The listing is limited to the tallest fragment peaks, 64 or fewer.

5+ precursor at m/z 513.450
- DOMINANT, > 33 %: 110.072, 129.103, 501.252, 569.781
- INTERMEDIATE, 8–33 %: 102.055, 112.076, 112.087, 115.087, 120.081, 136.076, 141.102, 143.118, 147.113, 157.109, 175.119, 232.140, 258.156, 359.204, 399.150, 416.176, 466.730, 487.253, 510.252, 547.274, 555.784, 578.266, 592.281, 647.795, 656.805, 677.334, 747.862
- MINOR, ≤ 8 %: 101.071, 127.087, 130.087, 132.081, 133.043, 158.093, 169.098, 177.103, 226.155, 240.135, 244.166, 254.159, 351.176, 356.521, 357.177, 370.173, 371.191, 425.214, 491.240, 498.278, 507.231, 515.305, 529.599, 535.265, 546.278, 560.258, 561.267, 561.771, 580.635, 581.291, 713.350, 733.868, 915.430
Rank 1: RPFWREEHIEGGHSNTDRPSR - confident
Modified residues: none | Chemical formula: C109H163N39O34 | Calculated monoisotopic mass: 2562.2225 Da | Explained intensity: 50% | Cleavages seen: 10 of 20 | Protein match: L-amino-acid oxidase (IL4I1, Q96RQ9) | Location: 361-381 | Protein's organism: Homo sapiens | Neutral mass: 2562.214 Da
Fragment ions:
immonium E: 102.055
immonium H: 110.072
immonium R-NH3: 112.087
immonium F: 120.081
y1-H2O: 157.109
y1-NH3: 158.093
y1: 175.119
b2: 254.159
y4^2+: 258.156
y9^3+: 357.177
y3: 359.204
y8^2+: 466.730
y4-NH3: 498.278
b7^2+: 501.252
y4: 515.305
y9^2+: 535.265
b8-NH3^2+: 561.267
b8-NH3^2+ iso1: 561.771
b8^2+: 569.781
y11^2+: 592.281
y12-H2O^2+: 647.795
y12^2+: 656.805
y13^2+: 713.350
b12^2+: 747.862
y8-NH3: 915.430

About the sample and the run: Derived from Homo sapiens. Recorded for this sample: material: peripheral blood mononuclear cells; treatment: inflammatory stimulation; extract: nuclear proteins; method: Q Exactive LC-MS/MS. The proteins had been digested by trypsin. Ions fragmented via HCD.